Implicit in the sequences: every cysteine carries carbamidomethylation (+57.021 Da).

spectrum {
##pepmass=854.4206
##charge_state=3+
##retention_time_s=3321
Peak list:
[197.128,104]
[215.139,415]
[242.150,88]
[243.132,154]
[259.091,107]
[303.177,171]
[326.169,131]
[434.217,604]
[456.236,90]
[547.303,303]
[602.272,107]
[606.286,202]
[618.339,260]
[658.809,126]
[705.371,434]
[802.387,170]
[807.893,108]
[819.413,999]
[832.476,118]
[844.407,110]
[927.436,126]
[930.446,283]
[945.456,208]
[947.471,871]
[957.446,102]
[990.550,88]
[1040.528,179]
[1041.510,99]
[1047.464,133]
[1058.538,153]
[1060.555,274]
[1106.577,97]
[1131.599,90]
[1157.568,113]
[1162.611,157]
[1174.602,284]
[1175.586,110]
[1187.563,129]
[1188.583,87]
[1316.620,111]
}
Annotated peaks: y2 = 303.177; y3 = 434.217; y4 = 547.303; y5 = 618.339; y6 = 705.371; y7 = 819.413; y8 = 947.471; y9 = 1060.555; y10 = 1174.602; b2 = 243.132; b5 = 602.272; b7 = 844.407; b8 = 945.456; b9 = 1058.538; b10 = 1187.563; b11 = 1316.620; b11^2 = 658.809; b14^2 = 807.893; y7-NH3 = 802.387; y8-NH3 = 930.446; y10-NH3 = 1157.568; b3-H2O = 326.169; b8-H2O = 927.436; b9-H2O = 1040.528; b9-NH3 = 1041.510; a2 = 215.139; internal-LQ = 242.150; internal-EE = 259.091
Likeliest peptide: ELTEENKTIEEANLQNSAIMQR, 99%
PTMs: none; Chemical formula: C105H177N31O41S; Error: -1.5 ppm; Share of listed intensity explained: 84%; Bonds covered: 16 of 21; From protein: NSFL1 cofactor p47 (100116785, A0A7M7G2F7); Protein positions: 364-385; Protein's organism: Nasonia vitripennis; Neutral mass: 2560.240 Da; Residues the ladder does not order: E1-L2, T3-E5, N6-K7, Q21-R22

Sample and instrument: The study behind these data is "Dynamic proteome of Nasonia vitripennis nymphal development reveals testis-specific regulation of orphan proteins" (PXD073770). Organism: Nasonia vitripennis. Digestion protease: trypsin. The mass spectrometer was Q Exactive HF.